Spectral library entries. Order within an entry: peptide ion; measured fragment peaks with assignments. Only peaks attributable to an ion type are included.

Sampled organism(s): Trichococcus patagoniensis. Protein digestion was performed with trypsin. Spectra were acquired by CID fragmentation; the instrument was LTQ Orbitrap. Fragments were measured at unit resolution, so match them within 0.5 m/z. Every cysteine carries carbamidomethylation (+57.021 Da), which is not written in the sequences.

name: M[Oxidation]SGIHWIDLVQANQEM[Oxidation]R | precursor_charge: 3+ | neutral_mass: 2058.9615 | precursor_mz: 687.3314
MZ         I          assignment
================================
764.2      100        y6
584.5      88         b10²⁺
892.2      88         y7
675.3      63         b12-H2O²⁺
805.3      52         b14²⁺
648.6      49         b11²⁺
943.3      48         b16²⁺
535.5      45         b9²⁺
579.2      28         y4
451.1      27         y3
693.0      26         y5
575.9      23         b10-H2O²⁺
893.4      16         y7 isotope
875.8      16         y14-H2O²⁺
446.8      16         y7²⁺
732.8      15         b13-NH3²⁺ or b13-H2O²⁺
869.7      14         b15²⁺
765.4      14         y6 isotope
END
ID confidence: 0.99

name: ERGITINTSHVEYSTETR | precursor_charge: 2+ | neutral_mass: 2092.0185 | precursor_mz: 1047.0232
MZ         I          assignment
================================
1037.9     100        precursor-H2O²⁺
982.8      94         y17²⁺
1817.7     27         b16
756.3      25         y6 or a7
1208.5     21         y10 or b11
1818.7     18         b16 isotope
1337.5     16         b12
973.7      12         y17-H2O²⁺
1807.6     11         y16
1319.5     9          b12-H2O
669.4      9          b12²⁺
1423.5     9          y12
1121.3     6          y9
1109.7     6          b10
1901.7     5          b17-NH3
END
ID confidence: 0.99

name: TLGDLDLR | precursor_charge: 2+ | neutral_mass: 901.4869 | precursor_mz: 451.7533
MZ         I          assignment
================================
688.3      100        y6
187.1      28         a2
214.8      26         b2
442.8      9          precursor-H2O²⁺
288.3      8          y2
516.2      5          y4
403.2      3          y3
500.2      2          b5
END
ID confidence: 0.99